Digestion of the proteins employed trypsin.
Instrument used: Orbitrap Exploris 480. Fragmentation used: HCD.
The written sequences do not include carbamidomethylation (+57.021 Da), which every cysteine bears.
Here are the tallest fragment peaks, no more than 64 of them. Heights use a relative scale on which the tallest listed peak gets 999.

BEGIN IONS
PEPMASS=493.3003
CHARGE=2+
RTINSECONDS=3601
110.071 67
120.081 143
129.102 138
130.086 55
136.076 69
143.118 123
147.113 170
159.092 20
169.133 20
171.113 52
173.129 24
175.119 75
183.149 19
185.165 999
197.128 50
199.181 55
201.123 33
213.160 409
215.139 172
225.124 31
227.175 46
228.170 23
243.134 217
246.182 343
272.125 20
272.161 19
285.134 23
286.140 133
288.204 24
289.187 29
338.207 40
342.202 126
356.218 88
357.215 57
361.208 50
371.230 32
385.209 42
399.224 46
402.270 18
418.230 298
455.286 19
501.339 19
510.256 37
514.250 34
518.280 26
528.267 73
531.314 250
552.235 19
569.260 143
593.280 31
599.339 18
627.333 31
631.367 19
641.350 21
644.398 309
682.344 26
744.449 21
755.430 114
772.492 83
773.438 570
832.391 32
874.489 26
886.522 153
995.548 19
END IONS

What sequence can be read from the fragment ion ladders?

From precursor m/z 493.3003 and charge 2+, the neutral mass comes to 984.586 Da.

y-ion ladder, read starting at the C-terminus, from H2O plus a proton (19.018):
y1 147.113: +128.095 = K
y2 246.182: +99.069 = V
y3 361.208: +115.026 = D
y4 418.230: +57.022 = G
y5 531.314: +113.084 = L/I
y6 644.398: +113.084 = L/I
y7 773.438: +129.040 = E
y8 886.522: +113.084 = L/I
What remains between the final y ion and the whole peptide (MH+)? 99.07 = V

The b ladder begins at 1.007 (a proton) and is read from the N-terminus:
b2 213.160: +212.153 = tentatively L/I + V, order unknown
b3 342.202: +129.042 = E
b4 455.286: +113.084 = L/I

The sequence assigned to this spectrum is VLELIGDVK, and its computed mass is 984.586 Da. These steps cannot tell L from I.

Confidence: 99%
What each peak is:
y1-H2O+: 129.10
y1-NH3+: 130.09
int(IG-CO): 143.12
y1+: 147.11
int(IG): 171.11
a2+: 185.17
int(LI-CO): 199.18
b2+: 213.16
int(LE-CO): 215.14
int(LE-H2O): 225.12
int(LI): 227.18
y2-H2O+: 228.17
int(LE): 243.13
y2+: 246.18
int(GDV): 272.13
int(IGD): 286.14
int(LEL-H2O): 338.21
b3+: 342.20
int(LEL): 356.22
y3+: 361.21
int(IGDV): 385.21
int(LIGD): 399.22
y4+: 418.23
b4+: 455.29
y5+: 531.31
y6+: 644.40
y7-H2O+: 755.43
y7+: 773.44
y8+: 886.52
Further peaks fit a co-eluting peptide: VLSAIVLAAK [z=2] - y3+ 289.19, b4+ 371.23, y4+ 402.27, y5+ 501.34, y8+ 772.49